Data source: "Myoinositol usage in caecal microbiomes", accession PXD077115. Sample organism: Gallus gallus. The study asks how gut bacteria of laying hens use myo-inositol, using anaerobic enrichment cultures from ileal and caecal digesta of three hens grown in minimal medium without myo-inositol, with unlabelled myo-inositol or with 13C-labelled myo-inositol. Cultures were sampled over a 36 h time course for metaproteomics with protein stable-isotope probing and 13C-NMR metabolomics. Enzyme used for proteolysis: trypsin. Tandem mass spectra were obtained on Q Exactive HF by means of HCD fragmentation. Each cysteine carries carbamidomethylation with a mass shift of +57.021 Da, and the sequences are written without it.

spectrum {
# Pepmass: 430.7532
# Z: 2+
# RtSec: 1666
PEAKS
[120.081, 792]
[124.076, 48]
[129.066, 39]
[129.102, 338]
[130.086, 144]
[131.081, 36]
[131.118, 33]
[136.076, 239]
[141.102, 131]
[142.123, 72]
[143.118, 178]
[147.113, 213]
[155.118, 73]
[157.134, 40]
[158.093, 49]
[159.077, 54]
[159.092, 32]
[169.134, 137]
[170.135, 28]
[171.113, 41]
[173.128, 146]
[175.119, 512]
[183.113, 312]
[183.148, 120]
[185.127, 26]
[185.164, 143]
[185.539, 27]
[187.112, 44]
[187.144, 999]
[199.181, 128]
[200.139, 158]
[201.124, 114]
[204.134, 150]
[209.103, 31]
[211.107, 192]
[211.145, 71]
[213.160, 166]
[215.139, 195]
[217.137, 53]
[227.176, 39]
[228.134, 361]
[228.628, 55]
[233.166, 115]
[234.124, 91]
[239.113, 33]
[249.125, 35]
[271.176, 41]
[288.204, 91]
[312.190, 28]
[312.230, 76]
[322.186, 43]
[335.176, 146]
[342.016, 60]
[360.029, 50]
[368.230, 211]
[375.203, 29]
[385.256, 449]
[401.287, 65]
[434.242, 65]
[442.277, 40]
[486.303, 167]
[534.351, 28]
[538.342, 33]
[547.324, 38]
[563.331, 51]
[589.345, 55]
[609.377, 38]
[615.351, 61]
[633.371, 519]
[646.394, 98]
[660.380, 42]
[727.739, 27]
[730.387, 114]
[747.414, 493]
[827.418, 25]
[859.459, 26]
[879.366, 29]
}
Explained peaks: Imm-F (120.08), y1-NH3 (158.09), y1 (175.12), internal-PL-CO (183.15), a2 (200.14), b2-NH3 (211.11), internal-PL (211.15), b2 (228.13), internal-FT (249.13), y2-NH3 (271.18), y2 (288.20), internal-TPL (312.19), y3-NH3 (368.23), b3 (375.20), y3 (385.26), y4 (486.30), y5 (633.37), y6-NH3 (730.39), y6 (747.41)
Match: INFTPLR, probability 0.65; else LNFTPLR, probability 0.30
Mass alone cannot separate the I and L versions.
Precursor neutral mass: 859.492 Da